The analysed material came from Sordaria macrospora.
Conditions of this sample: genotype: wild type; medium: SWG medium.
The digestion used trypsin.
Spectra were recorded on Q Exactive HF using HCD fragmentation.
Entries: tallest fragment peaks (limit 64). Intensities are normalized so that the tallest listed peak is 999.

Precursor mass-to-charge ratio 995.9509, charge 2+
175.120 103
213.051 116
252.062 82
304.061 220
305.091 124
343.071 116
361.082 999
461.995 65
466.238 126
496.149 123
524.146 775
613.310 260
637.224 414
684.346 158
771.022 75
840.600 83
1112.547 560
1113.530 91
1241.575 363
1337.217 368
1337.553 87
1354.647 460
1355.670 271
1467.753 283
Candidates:
1. [Formyl]-C[Carbamidomethyl]DGYILEGEELAFYQR (prob. 90%)
Mods: formylation on the N-terminus and carbamidomethylation on C1 | Calculated mass: 1989.8778 Da | Mass error: +4.7 ppm | From protein: 40S ribosomal protein S8 (SMACR_06264, A0A8S8ZEW7) | Position in protein: 183-198
Ions assigned:
175.120 103 y1+
213.051 116 none
252.062 82 none
304.061 220 b2+
305.091 124 none
343.071 116 b3-H2O+
361.082 999 b3+
461.995 65 none
466.238 126 y3+
496.149 123 a4+
524.146 775 b4+
613.310 260 y4+
637.224 414 b5+
684.346 158 y5+
771.022 75 none
840.600 83 none
1112.547 560 y9+
1113.530 91 none
1241.575 363 y10+
1337.217 368 none
1337.553 87 none
1354.647 460 y11+
1355.670 271 none
1467.753 283 y12+